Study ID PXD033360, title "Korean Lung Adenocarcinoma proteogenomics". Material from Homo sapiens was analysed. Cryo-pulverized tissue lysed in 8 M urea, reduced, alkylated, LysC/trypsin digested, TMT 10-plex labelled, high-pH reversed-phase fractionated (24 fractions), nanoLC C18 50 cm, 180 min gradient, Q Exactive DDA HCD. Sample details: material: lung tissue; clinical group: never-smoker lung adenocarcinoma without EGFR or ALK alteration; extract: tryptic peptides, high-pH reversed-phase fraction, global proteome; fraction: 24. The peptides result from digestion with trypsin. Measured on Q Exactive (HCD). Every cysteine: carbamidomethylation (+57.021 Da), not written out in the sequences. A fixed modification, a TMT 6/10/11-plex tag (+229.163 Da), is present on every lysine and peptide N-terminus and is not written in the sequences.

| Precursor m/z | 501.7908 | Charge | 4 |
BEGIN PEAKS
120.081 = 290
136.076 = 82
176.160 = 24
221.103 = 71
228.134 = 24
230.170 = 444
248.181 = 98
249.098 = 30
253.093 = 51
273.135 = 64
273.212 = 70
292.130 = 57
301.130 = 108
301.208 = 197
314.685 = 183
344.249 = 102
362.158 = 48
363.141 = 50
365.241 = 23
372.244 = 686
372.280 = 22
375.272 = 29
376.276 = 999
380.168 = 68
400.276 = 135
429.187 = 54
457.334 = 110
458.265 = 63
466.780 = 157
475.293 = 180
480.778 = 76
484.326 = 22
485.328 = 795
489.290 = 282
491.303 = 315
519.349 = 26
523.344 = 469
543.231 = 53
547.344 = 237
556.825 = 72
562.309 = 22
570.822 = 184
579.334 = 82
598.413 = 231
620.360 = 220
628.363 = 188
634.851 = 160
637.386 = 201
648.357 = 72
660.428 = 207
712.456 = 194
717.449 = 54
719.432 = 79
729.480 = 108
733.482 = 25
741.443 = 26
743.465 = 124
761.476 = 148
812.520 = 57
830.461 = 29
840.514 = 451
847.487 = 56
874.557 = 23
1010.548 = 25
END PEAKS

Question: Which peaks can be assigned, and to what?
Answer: 120.081: immonium F | 136.076: immonium Y | 228.134: internal LN | 230.170: tag ion | 273.135: internal HY-CO | 273.212: a1 | 292.130: internal YQ | 301.130: internal HY | 301.208: b1 | 344.249: a2 | 372.244: b2 | 376.276: y1 | 380.168: internal NQH | 429.187: internal QHY | 457.334: a3 | 480.778: b7-NH3 2+ | 485.328: b3 | 489.290: b7 2+ | 523.344: y2 | 543.231: internal NQHY | 562.309: b8-NH3 2+ | 570.822: b8 2+ | 598.413: b4 | 620.360: y3-NH3 | 634.851: b9 2+ | 637.386: y3 | 712.456: b5 | 719.432: y4-NH3 | 812.520: a6 | 840.514: b6 | 847.487: y5-NH3 | 1010.548: y6-NH3

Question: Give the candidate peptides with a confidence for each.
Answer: AALLNQHYQVNFK (0.99)
Probable co-eluting peptide: GLFITIHDK (3+), giving 400.276: b2 | 491.303: y2 | 547.344: b3 | 628.363: y3 | 660.428: b4 | 741.443: y4 | 761.476: b5 | 874.557: b6